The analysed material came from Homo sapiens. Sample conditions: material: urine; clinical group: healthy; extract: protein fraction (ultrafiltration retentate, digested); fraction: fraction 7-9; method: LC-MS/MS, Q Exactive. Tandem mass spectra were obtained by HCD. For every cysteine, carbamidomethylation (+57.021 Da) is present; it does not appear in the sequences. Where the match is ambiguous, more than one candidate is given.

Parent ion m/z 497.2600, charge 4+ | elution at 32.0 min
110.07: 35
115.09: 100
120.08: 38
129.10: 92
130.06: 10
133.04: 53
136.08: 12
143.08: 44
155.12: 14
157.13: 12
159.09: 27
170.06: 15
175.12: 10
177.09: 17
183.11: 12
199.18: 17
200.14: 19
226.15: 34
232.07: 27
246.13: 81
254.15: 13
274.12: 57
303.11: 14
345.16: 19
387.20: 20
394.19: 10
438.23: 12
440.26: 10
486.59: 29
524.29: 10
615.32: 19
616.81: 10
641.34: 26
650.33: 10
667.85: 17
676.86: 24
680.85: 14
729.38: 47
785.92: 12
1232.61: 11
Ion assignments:
a2: 115.09
y5 2+: 246.13
immonium C(cam): 133.04
y13 2+: 729.38
b2: 143.08
y13 3+: 486.59
CLL internal: 387.20
y16 3+: 615.32
ACL internal: 345.16
y2: 177.09
y12 2+: 680.85
b3: 303.11
y14 2+: 785.92
y8 2+: 438.23
y11: 1232.61
y14 3+: 524.29
y11 2+: 616.81
Shortlist: {"AACLLPKLDELRDEGKAS": 0.90}
Modifications: only the fixed ones; Chemical formula: C84H144N24O29S; Intensity explained: 48%; Backbone bonds with an ion: 9 of 17; Protein: Albumin (ALB, P02768); Location: 199-216; Protein's organism: Homo sapiens; Order not fixed by the main ion series: L8-E10, L11-D13, E14-K16, A17-S18